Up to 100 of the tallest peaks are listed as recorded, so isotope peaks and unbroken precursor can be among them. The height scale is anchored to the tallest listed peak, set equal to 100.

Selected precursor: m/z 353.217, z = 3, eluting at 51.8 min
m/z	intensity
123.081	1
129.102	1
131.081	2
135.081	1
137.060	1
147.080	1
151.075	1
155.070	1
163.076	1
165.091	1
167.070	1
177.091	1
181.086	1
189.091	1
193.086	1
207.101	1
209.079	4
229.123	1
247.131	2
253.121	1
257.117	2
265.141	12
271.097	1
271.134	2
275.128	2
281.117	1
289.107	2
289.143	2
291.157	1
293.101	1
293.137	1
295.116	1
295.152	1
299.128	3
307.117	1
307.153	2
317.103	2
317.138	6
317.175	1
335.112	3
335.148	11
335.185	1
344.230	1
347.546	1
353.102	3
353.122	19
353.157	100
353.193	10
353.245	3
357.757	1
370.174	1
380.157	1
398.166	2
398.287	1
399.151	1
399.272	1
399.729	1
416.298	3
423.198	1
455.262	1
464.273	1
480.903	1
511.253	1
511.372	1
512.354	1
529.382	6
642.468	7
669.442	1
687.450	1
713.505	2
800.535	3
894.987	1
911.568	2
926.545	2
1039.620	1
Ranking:
1. QESALIRKL - 0.99
Formula: C46H84N14O14
Backbone bonds with an ion: 7 of 8
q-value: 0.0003
Protein match: Heat shock protein 75 kDa, mitochondrial (TRAP1, Q12931)
Residues whose order the peaks leave open: Q1-E2
Assigned peaks: 347.546 is precursor-NH3³⁺ | 398.166 is b(4)-H2O | 398.287 is y(3)-H2O | 399.151 is b(4)-NH3 | 399.272 is y(3)-NH3 | 399.729 is b(7)²⁺ | 416.298 is y(3) | 455.262 is b(8)-NH3²⁺ | 511.253 is b(5)-H2O | 511.372 is y(4)-H2O | 512.354 is y(4)-NH3 | 529.382 is y(4) | 642.468 is y(5) | 713.505 is y(6) | 800.535 is y(7) | 911.568 is y(8)-H2O | 926.545 is b(8)

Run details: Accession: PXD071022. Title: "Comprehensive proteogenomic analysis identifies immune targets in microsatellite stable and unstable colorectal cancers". Species of origin: Homo sapiens. Recorded for this sample: material: primary tumor tissue (sigmoid colon); clinical group: colon adenocarcinoma; extract: HLA class I peptides (W6/32 immunoprecipitation). The analysis was done without digesting the sample with a protease. What were the spectra measured on? Orbitrap Ascend.